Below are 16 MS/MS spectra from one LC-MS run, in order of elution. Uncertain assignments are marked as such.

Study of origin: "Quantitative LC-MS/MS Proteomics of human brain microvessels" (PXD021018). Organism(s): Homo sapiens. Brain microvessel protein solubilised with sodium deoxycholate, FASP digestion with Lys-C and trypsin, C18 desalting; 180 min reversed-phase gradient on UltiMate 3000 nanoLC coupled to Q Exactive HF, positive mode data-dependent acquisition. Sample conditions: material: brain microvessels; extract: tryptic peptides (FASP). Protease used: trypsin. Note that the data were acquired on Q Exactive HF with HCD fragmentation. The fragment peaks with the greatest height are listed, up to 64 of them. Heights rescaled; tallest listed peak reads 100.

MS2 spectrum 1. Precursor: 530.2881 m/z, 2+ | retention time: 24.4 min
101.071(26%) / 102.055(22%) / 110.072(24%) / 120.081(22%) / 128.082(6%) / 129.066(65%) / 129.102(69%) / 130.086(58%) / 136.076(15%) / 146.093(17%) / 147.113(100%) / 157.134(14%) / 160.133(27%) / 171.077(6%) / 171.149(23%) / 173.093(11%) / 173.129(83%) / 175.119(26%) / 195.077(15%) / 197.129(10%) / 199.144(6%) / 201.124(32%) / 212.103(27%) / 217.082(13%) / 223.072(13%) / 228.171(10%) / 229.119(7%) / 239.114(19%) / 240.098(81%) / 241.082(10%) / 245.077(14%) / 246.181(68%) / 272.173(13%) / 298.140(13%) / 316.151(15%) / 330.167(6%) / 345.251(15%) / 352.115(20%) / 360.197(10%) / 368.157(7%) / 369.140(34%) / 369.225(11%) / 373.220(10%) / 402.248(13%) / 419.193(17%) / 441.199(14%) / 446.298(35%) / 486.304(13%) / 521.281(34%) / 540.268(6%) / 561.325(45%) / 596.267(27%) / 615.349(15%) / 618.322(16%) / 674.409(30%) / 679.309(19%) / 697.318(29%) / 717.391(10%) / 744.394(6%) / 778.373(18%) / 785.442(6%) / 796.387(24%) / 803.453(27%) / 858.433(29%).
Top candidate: QQELDTVVK (prob. 99%)
Molecular formula: C45H78N12O17
Theoretical neutral mass: 1058.5608 Da
Bond coverage: 7 of 8
Species: Homo sapiens
Assigned peaks: [(147.113, "y1 +K"), (246.181, "y2 +V"), (345.251, "y3 +V"), (446.298, "y4 +T"), (561.325, "y5 +D"), (674.409, "y6 +L"), (803.453, "y7 +E"), (129.102, "y1-H2O"), (130.086, "y1-NH3"), (228.171, "y2-H2O"), (785.442, "y7-H2O"), (239.114, "b2-H2O"), (240.098, "b2-NH3"), (368.157, "b3-H2O"), (369.140, "b3-NH3"), (596.267, "b5-H2O"), (697.318, "b6-H2O"), (796.387, "b7-H2O"), (101.071, "a1"), (521.281, "parent-H2O++"), (171.149, "internal-VV-CO"), (173.129, "internal-TV-CO"), (199.144, "internal-VV"), (201.124, "internal-TV"), (217.082, "internal-DT"), (229.119, "internal-LD"), (298.140, "internal-DTV-H2O"), (316.151, "internal-DTV"), (330.167, "internal-LDT"), (102.055, "Imm-E")]

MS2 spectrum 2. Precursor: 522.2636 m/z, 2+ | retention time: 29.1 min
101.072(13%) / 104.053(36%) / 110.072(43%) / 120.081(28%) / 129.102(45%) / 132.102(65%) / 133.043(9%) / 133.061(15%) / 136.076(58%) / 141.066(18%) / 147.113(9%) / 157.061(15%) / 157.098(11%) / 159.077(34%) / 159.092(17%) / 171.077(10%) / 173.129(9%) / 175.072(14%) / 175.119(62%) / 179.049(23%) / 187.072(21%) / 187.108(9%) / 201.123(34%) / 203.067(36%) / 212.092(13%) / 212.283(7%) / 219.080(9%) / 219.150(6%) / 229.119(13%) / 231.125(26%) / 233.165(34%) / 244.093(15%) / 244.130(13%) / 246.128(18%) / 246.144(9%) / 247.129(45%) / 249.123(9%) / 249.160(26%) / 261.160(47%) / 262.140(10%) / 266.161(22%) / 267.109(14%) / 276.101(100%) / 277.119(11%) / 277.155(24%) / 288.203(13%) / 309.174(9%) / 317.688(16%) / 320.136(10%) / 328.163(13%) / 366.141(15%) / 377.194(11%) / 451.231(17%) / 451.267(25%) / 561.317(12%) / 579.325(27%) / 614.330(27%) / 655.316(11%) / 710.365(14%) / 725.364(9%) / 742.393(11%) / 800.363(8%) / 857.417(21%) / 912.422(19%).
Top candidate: KHEALMSDL (prob. 99%)
Molecular formula: C44H74N12O15S
Theoretical neutral mass: 1042.5117 Da
Bond coverage: 5 of 8
Species: Homo sapiens
Assigned peaks: [(132.102, "y1 +L"), (247.129, "y2 +D"), (266.161, "b2 +KH"), (579.325, "b5 +EAL"), (710.365, "b6 +M"), (912.422, "b8 +SD"), (229.119, "y2-H2O"), (377.194, "b3-H2O"), (561.317, "b5-H2O"), (451.231, "internal-HEAL"), (104.053, "Imm-M"), (110.072, "Imm-H")]

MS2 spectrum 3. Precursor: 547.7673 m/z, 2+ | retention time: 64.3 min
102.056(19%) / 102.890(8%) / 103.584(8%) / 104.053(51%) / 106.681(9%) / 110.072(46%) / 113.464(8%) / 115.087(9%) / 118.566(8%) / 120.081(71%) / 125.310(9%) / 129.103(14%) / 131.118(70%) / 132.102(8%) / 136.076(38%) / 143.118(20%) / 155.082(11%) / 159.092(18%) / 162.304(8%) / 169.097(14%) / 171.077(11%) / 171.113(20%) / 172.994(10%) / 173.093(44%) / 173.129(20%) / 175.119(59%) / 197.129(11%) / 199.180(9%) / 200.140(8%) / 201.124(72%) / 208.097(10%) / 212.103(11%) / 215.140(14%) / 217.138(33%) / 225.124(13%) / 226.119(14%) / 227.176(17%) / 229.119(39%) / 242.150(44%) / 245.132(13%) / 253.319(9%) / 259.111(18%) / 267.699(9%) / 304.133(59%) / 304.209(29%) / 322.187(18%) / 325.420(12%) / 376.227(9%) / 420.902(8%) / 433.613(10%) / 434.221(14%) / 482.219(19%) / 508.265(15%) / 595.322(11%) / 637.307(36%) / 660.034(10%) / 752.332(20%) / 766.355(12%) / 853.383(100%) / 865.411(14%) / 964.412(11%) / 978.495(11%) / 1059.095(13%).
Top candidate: LQSEEWFR (prob. 99%)
Molecular formula: C50H71N13O15
Theoretical neutral mass: 1093.5193 Da
Bond coverage: 6 of 7
Species: Homo sapiens
Assigned peaks: [(175.119, "y1 +R"), (322.187, "y2 +F"), (508.265, "y3 +W"), (637.307, "y4 +E"), (766.355, "y5 +E"), (853.383, "y6 +S"), (242.150, "b2 +LQ"), (964.412, "y7-NH3"), (482.219, "y7-H2O++"), (225.124, "b2-NH3"), (102.056, "Imm-E"), (120.081, "Imm-F"), (159.092, "Imm-W")]

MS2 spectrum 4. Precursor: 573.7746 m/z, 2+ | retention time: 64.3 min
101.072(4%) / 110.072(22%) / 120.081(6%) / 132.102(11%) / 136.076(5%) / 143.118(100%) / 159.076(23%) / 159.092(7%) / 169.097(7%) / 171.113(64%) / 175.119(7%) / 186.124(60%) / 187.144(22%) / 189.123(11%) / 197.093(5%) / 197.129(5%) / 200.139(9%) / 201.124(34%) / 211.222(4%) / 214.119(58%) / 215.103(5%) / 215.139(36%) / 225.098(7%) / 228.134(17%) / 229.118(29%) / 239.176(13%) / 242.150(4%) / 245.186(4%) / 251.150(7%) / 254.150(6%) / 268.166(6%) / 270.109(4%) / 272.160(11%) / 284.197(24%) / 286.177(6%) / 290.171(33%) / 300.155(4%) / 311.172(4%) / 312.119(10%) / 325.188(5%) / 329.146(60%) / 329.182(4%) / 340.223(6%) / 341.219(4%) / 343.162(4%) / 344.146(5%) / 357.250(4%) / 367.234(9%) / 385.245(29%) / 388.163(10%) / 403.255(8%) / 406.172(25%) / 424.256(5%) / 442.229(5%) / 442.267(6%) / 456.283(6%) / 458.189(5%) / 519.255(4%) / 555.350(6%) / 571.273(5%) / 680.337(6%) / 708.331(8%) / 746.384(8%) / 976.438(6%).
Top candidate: AVDDLNLHSY (prob. 60%); else something else (prob. 40%)
Assigned peaks: [(406.172, "y3 +HSY"), (519.255, "y4 +L"), (746.384, "y6 +LN"), (976.438, "y8 +DD"), (171.113, "b2 +AV"), (388.163, "y3-H2O"), (143.118, "a2"), (341.219, "internal-LNL"), (343.162, "internal-DLN"), (344.146, "internal-DDL"), (458.189, "internal-DDLN"), (110.072, "Imm-H"), (136.076, "Imm-Y")]

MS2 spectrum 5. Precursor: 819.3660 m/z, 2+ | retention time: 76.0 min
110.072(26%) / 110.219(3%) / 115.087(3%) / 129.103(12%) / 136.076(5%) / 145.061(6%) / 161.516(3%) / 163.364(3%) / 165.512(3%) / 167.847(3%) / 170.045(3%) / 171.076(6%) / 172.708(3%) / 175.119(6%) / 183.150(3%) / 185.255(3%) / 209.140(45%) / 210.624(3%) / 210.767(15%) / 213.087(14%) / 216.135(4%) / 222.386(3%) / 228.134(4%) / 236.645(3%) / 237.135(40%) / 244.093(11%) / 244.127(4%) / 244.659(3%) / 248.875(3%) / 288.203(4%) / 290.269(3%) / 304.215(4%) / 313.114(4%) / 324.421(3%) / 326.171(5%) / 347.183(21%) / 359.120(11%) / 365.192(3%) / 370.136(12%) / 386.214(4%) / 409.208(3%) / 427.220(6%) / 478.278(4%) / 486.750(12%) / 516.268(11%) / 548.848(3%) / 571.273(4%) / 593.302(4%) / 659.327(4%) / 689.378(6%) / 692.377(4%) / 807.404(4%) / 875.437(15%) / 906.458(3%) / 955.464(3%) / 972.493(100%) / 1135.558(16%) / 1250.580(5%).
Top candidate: GSDGADYPGEC[Carbamidomethyl]QLLR (prob. 99%)
Molecular formula: C67H104N20O26S
Theoretical neutral mass: 1636.7151 Da
Bond coverage: 8 of 14
Species: Homo sapiens
Assigned peaks: [(175.119, "y1 +R"), (288.203, "y2 +L"), (689.378, "y5 +C[Carbamidomethyl]QL"), (875.437, "y7 +GE"), (972.493, "y8 +P"), (486.750, "y8++"), (1135.558, "y9 +Y"), (1250.580, "y10 +D"), (145.061, "b2 +GS"), (955.464, "y8-NH3"), (370.136, "b5-H2O"), (244.093, "internal-DGA"), (359.120, "internal-DGAD"), (136.076, "Imm-Y")]

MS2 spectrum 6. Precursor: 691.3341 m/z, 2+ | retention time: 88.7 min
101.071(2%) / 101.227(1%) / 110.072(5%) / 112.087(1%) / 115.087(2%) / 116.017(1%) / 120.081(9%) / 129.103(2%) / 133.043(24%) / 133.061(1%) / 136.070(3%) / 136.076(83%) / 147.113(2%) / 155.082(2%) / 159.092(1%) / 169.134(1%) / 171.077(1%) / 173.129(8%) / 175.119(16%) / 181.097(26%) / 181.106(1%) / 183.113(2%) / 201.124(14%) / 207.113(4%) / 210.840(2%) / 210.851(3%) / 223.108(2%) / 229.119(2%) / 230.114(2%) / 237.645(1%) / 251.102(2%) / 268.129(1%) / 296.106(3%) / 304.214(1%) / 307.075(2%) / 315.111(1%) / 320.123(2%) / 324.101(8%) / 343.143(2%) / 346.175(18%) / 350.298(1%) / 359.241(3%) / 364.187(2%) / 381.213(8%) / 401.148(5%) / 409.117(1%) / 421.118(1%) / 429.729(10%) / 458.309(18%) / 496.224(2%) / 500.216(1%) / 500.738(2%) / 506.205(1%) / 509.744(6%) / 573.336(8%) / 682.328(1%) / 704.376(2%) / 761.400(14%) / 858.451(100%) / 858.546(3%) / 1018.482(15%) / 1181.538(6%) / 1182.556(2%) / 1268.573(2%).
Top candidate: LSYC[Carbamidomethyl]PGMDVALR (prob. 99%)
Molecular formula: C59H96N16O18S2
Theoretical neutral mass: 1380.6530 Da
Bond coverage: 10 of 11
Species: Homo sapiens
Assigned peaks: [(175.119, "y1 +R"), (359.241, "y3 +AL"), (458.309, "y4 +V"), (573.336, "y5 +D"), (704.376, "y6 +M"), (761.400, "y7 +G"), (858.451, "y8 +P"), (429.729, "y8++"), (1018.482, "y9 +C[Carbamidomethyl]"), (509.744, "y9++"), (1181.538, "y10 +Y"), (1268.573, "y11 +S"), (201.124, "b2 +LS"), (364.187, "b3 +Y"), (500.738, "y9-H2O++"), (183.113, "b2-H2O"), (346.175, "b3-H2O"), (506.205, "b4-H2O"), (173.129, "a2"), (682.328, "parent-H2O++"), (155.082, "internal-PG"), (223.108, "internal-SY-CO"), (251.102, "internal-SY"), (296.106, "internal-YC[Carbamidomethyl]-CO"), (315.111, "internal-C[Carbamidomethyl]PG"), (324.101, "internal-YC[Carbamidomethyl]"), (401.148, "internal-PGMD"), (500.216, "internal-PGMDV"), (112.087, "Imm-R-NH3"), (133.043, "Imm-C(cam)"), (136.076, "Imm-Y")]

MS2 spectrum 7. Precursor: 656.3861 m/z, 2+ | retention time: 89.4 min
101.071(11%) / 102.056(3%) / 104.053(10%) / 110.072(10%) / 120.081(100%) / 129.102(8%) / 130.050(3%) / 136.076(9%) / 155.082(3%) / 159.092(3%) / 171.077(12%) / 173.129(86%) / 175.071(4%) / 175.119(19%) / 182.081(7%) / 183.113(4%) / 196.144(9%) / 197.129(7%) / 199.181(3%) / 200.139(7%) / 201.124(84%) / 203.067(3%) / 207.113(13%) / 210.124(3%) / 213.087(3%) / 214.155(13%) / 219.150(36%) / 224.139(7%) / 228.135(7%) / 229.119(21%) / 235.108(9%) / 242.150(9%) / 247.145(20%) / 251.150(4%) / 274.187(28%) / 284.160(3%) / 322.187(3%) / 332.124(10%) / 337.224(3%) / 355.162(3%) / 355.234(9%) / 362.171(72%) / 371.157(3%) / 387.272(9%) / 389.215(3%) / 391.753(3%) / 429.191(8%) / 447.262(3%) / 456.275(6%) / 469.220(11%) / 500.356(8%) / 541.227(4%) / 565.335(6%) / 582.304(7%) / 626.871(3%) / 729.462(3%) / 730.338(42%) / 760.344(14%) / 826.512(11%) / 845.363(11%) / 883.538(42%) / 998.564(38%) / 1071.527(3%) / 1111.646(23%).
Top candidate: TVIDGPTQILVR (prob. 99%)
Molecular formula: C58H102N16O18
Theoretical neutral mass: 1310.7558 Da
Bond coverage: 9 of 11
Species: Homo sapiens
Assigned peaks: [(175.119, "y1 +R"), (274.187, "y2 +V"), (387.272, "y3 +L"), (500.356, "y4 +I"), (729.462, "y6 +TQ"), (826.512, "y7 +P"), (883.538, "y8 +G"), (998.564, "y9 +D"), (1111.646, "y10 +I"), (201.124, "b2 +TV"), (183.113, "b2-H2O"), (173.129, "a2"), (355.234, "internal-QIL"), (371.157, "internal-DGPT"), (101.071, "Imm-Q")]

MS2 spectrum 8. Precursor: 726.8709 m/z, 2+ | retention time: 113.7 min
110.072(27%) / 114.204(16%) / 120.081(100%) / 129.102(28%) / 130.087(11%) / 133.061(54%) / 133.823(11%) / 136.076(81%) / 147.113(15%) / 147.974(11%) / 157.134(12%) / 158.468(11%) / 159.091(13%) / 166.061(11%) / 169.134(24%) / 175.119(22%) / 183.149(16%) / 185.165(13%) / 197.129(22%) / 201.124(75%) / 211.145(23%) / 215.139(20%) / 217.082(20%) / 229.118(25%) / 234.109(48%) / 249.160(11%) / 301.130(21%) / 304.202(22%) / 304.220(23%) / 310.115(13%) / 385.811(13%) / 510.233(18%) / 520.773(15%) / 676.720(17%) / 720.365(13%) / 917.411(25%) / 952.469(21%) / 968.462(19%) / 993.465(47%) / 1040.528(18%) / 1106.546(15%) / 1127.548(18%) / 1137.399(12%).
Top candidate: GHDLSPLASDILTN (prob. 99%)
Molecular formula: C62H101N17O23
Theoretical neutral mass: 1451.7256 Da
Bond coverage: 7 of 13
Species: Homo sapiens
Assigned peaks: [(133.061, "y1 +N"), (234.109, "y2 +T"), (310.115, "b3 +GHD"), (510.233, "b5 +LS"), (720.365, "b7 +PL"), (993.465, "b10 +ASD"), (1106.546, "b11 +I"), (217.082, "y2-NH3"), (110.072, "Imm-H")]

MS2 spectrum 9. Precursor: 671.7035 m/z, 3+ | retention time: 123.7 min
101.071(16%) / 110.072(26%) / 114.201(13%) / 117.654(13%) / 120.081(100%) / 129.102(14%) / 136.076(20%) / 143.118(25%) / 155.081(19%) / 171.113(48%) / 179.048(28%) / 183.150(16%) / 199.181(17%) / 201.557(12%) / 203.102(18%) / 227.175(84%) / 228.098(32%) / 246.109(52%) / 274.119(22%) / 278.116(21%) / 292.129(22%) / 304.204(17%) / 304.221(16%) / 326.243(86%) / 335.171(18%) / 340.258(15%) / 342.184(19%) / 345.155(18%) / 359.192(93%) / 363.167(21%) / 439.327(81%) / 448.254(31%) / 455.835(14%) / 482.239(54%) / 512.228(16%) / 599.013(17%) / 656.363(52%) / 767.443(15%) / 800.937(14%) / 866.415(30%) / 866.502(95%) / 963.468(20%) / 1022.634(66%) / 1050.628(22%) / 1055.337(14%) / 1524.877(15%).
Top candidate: VALEGLRPTIPPGISPHVC[Carbamidomethyl] (prob. 90%)
Molecular formula: C90H149N25O25S
Theoretical neutral mass: 2012.0877 Da
Bond coverage: 7 of 18
Species: Homo sapiens
Assigned peaks: [(179.048, "y1 +C[Carbamidomethyl]"), (278.116, "y2 +V"), (512.228, "y4 +PH"), (866.415, "y8"), (963.468, "y9 +P"), (482.239, "y9++"), (800.937, "y15++"), (171.113, "b2 +VA"), (1050.628, "b10"), (143.118, "a2"), (1022.634, "a10"), (110.072, "Imm-H")]

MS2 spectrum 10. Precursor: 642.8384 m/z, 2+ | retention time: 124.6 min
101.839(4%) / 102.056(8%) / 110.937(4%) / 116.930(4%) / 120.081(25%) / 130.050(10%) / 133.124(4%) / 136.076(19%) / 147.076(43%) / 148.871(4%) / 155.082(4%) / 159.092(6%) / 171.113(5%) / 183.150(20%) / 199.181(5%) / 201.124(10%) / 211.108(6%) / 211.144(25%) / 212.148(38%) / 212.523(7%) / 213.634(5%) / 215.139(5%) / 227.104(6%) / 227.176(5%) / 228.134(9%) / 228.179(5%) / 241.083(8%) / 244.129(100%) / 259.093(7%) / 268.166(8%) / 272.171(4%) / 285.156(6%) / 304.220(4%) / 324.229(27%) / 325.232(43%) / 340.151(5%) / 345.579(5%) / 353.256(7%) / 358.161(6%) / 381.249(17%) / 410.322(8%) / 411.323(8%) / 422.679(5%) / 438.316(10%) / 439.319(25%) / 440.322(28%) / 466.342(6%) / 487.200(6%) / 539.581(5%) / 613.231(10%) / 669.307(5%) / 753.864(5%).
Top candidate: EVEEISLLQPQ (prob. 65%); else something else (prob. 35%)
Assigned peaks: [(147.076, "y1 +Q"), (244.129, "y2 +P"), (358.161, "b3 +EVE"), (487.200, "b4 +E"), (130.050, "y1-NH3"), (227.104, "y2-NH3"), (211.108, "b2-H2O"), (340.151, "b3-H2O"), (669.307, "b6-H2O"), (102.056, "a1"), (201.124, "a2")]

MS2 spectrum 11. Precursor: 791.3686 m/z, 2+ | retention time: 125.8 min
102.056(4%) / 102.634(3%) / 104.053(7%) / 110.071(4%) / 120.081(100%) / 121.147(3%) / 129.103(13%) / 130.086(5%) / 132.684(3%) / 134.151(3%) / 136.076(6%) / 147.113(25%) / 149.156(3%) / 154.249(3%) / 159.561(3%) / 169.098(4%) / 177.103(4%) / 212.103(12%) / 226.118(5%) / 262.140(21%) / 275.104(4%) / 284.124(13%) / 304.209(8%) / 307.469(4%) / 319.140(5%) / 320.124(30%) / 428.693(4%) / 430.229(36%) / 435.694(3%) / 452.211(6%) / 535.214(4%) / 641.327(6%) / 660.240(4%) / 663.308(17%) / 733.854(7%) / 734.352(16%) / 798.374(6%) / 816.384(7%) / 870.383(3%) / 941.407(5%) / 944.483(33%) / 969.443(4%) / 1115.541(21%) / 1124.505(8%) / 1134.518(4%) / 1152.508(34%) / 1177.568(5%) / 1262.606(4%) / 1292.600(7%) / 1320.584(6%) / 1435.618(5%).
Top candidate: no peptide assigned

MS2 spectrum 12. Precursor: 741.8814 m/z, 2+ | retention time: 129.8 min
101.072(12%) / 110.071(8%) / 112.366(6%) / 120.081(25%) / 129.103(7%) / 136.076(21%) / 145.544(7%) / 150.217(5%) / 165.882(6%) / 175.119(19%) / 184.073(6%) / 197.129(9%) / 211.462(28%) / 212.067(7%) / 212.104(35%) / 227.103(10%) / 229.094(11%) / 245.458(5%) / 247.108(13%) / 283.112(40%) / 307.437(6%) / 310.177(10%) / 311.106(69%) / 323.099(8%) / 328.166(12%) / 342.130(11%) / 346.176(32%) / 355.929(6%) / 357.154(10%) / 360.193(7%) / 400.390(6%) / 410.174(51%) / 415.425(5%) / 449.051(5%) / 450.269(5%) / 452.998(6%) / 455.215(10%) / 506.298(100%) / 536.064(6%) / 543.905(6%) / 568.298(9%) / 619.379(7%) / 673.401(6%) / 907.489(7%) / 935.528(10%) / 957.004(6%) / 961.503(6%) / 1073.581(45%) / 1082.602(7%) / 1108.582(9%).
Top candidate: M[Oxidation]YVPEDLLPVYK (prob. 80%); else something else (prob. 20%)
Assigned peaks: [(310.177, "y2 +YK"), (506.298, "y4 +PV"), (619.379, "y5 +L"), (1073.581, "y9"), (311.106, "b2 +M[Oxidation]Y"), (410.174, "b3 +V"), (129.103, "y1-H2O"), (247.108, "b2-CH4SO"), (346.176, "b3-CH4SO"), (283.112, "a2"), (197.129, "internal-VP"), (227.103, "internal-PE"), (342.130, "internal-PED"), (360.193, "internal-YVP"), (455.215, "internal-PEDL"), (568.298, "internal-PEDLL"), (136.076, "Imm-Y")]

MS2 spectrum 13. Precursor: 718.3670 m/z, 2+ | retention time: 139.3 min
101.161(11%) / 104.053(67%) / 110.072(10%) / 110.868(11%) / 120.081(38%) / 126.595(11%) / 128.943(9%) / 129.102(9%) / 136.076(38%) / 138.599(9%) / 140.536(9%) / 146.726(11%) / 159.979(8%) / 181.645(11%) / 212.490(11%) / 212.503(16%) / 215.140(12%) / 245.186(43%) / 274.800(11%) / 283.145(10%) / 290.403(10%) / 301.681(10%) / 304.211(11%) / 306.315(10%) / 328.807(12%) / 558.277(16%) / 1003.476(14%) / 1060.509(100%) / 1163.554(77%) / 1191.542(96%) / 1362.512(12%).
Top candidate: ITFRPDSADGMLL (prob. 75%); else something else (prob. 25%)
Assigned peaks: [(245.186, "y2 +LL"), (215.140, "b2 +IT"), (1003.476, "b9"), (1060.509, "b10 +G"), (1191.542, "b11 +M"), (1163.554, "a11"), (104.053, "Imm-M"), (120.081, "Imm-F")]

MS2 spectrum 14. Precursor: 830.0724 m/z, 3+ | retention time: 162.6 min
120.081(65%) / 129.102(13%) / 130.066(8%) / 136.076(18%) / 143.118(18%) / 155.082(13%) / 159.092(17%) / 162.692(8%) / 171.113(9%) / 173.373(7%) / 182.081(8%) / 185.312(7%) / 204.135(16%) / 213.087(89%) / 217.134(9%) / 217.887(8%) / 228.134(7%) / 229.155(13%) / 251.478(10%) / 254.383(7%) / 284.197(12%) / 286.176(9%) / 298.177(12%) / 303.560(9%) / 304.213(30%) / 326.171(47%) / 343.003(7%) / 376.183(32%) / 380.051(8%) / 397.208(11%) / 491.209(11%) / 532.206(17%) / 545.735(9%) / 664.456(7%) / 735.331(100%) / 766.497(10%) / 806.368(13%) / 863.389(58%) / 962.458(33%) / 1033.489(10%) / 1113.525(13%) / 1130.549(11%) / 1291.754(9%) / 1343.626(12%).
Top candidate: AVLGDLNQDGFPDIAVGAPFDGDGK (prob. 90%)
Molecular formula: C110H166N28O38
Theoretical neutral mass: 2487.1918 Da
Bond coverage: 11 of 24
Species: Homo sapiens
Assigned peaks: [(204.135, "y2 +GK"), (376.183, "y4 +GD"), (491.209, "y5 +D"), (735.331, "y7 +PF"), (806.368, "y8 +A"), (863.389, "y9 +G"), (962.458, "y10 +V"), (1033.489, "y11 +A"), (171.113, "b2 +AV"), (284.197, "b3 +L"), (1130.549, "b11"), (129.102, "y1-H2O"), (1113.525, "b11-NH3"), (143.118, "a2"), (213.087, "internal-PD"), (228.134, "internal-LN"), (326.171, "internal-PDI"), (397.208, "internal-PDIA"), (532.206, "internal-PFDGD"), (120.081, "Imm-F")]

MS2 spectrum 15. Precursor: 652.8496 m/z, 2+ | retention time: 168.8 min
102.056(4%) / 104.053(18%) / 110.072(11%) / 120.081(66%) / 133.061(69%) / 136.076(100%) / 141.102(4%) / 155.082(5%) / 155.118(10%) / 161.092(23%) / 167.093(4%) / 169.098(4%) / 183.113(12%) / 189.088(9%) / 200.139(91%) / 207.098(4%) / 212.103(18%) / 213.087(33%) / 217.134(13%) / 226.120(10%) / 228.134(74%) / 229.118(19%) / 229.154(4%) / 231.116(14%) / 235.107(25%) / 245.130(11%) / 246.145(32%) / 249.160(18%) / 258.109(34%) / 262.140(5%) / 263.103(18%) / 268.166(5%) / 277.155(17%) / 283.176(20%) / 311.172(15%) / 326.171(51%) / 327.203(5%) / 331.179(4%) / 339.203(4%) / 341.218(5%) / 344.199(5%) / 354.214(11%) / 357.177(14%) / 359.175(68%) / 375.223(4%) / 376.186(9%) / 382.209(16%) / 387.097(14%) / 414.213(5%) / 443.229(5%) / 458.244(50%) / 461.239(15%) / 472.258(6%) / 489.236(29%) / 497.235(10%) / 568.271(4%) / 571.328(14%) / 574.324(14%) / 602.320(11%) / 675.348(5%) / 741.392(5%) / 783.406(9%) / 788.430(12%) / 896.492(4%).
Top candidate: NIMVIPDLYLN (prob. 99%)
Molecular formula: C60H97N13O17S
Theoretical neutral mass: 1303.6846 Da
Bond coverage: 8 of 10
Species: Homo sapiens
Assigned peaks: [(133.061, "y1 +N"), (246.145, "y2 +L"), (228.134, "b2 +NI"), (359.175, "b3 +M"), (458.244, "b4 +V"), (571.328, "b5 +I"), (783.406, "b7 +PD"), (896.492, "b8 +L"), (229.118, "y2-NH3"), (200.139, "a2"), (331.179, "a3"), (213.087, "internal-PD"), (231.116, "internal-MV"), (249.160, "internal-LY-CO"), (277.155, "internal-LY"), (326.171, "internal-IPD"), (344.199, "internal-IMV"), (489.236, "internal-PDLY"), (602.320, "internal-PDLYL"), (104.053, "Imm-M"), (136.076, "Imm-Y")]

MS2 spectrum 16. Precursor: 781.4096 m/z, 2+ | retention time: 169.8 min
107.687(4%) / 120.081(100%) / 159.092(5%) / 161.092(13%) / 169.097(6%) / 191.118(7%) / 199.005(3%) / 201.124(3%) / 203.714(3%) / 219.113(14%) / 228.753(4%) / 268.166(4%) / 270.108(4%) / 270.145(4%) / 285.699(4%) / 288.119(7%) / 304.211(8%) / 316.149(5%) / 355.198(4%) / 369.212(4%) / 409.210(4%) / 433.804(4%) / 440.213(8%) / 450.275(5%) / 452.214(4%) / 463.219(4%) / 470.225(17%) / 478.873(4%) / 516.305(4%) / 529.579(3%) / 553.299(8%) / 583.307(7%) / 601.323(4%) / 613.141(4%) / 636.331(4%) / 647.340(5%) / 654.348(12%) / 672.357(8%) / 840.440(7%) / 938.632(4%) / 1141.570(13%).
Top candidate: EGTLGLTPAVSDLFAA (prob. 90%)
Molecular formula: C70H112N16O24
Theoretical neutral mass: 1560.8035 Da
Bond coverage: 5 of 15
Species: Homo sapiens
Assigned peaks: [(161.092, "y2 +AA"), (288.119, "b3 +EGT"), (672.357, "b7"), (840.440, "b9 +PA"), (1141.570, "b12 +VSD"), (270.108, "b3-H2O"), (440.213, "b5-H2O"), (553.299, "b6-H2O"), (654.348, "b7-H2O"), (169.097, "internal-PA"), (191.118, "internal-FA-CO"), (219.113, "internal-FA"), (268.166, "internal-PAV"), (270.145, "internal-TPA"), (316.149, "internal-SDL"), (355.198, "internal-PAVS"), (369.212, "internal-GLTP"), (463.219, "internal-SDLF"), (470.225, "internal-PAVSD"), (583.307, "internal-PAVSDL"), (120.081, "Imm-F")]